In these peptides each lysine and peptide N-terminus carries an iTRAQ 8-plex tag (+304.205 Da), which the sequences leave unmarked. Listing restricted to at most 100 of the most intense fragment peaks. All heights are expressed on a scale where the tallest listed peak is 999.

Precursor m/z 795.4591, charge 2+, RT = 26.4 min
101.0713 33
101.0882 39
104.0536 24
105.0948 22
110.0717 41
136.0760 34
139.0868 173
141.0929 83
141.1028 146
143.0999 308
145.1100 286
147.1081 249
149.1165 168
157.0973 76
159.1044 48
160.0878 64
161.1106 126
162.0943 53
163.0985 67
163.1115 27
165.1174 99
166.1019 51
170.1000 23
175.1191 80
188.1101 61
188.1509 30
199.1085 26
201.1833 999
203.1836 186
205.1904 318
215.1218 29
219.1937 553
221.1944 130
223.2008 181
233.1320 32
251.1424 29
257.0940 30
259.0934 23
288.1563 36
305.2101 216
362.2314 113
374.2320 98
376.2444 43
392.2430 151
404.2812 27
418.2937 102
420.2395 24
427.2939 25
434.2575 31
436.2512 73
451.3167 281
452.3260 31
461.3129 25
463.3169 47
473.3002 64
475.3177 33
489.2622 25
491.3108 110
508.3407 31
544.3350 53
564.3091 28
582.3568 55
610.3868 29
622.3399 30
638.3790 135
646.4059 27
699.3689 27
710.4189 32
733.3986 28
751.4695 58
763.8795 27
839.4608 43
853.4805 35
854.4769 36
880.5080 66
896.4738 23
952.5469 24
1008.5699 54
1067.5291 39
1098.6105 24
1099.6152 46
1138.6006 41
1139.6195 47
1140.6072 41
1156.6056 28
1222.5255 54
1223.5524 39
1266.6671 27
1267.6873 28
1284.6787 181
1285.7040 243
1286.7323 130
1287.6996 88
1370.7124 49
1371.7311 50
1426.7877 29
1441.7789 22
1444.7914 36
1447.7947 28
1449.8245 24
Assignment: SVFLEQMK (90%)
Modified residues: only the fixed ones
Mass error: -4.5 ppm
Share of listed intensity explained: 15%
Bonds covered: 7 of 7
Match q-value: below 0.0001
Observed mass: 1588.904 Da
Explained peaks: 101.0713 immonium Q | 104.0536 immonium M | 392.2430 b1+ | 420.2395 y4++ | 451.3167 y1+ | 463.3169 a2+ | 473.3002 b2-H2O+ | 491.3108 b2+ | 582.3568 y2+ | 610.3868 a3+ | 638.3790 b3+ | 710.4189 y3+ | 751.4695 b4+ | 839.4608 y4+ | 880.5080 b5+ | 952.5469 y5+ | 1008.5699 b6+ | 1099.6152 y6+ | 1139.6195 b7+

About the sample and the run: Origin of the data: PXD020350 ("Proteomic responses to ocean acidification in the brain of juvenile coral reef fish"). Derived from Acanthochromis polyacanthus. Proteolysis: trypsin. MS instrument: Q Exactive HF.